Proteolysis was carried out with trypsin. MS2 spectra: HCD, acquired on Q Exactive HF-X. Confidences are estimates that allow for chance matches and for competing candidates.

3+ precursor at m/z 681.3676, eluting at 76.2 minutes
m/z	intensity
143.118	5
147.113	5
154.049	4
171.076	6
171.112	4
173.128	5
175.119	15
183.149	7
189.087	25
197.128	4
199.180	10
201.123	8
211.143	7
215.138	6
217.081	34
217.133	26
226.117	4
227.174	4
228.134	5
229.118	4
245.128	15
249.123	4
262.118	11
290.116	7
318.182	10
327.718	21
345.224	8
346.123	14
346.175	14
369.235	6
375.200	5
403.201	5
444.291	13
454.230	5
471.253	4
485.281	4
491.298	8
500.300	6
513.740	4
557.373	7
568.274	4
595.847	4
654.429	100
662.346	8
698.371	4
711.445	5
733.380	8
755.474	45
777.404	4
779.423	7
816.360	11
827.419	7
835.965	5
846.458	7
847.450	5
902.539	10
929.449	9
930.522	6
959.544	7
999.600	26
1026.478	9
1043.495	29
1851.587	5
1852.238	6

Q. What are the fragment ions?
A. 175.119 is y1; 345.224 is y3; 444.291 is y4; 557.373 is y5; 654.429 is y6; 327.718 is y6^2; 755.474 is y7; 902.539 is y8; 999.600 is y9; 500.300 is y9^2; 217.081 is b2; 346.123 is b3; 816.360 is b7; 929.449 is b8; 1043.495 is b9; 369.235 is y7-H2O^2; 491.298 is y9-H2O^2; 1026.478 is b9-NH3; 513.740 is b9-NH3^2; 189.087 is a2; 143.118 is int. GI-CO; 171.112 is int. GI; 183.149 is int. PL-CO; 201.123 is int. DL-CO; 211.143 is int. PL; 217.133 is int. PF-CO; 228.134 is int. LN; 229.118 is int. DL; 245.128 is int. PF; 249.123 is int. FT; 346.175 is int. PFT; 471.253 is int. LNKD

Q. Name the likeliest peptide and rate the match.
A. SEELNKDLNPFTPLVGIR
Reliability: 0.99

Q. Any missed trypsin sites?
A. Number missed: 1, directly after K6.

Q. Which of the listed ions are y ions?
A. y1, y3, y4, y5, y6, y7, y8 and y9.

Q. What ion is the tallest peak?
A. The ion at m/z 654.429 is y6, corresponding to the last 6 residues (PLVGIR), charge 1+.

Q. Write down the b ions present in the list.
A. b2, b3, b7, b8 and b9.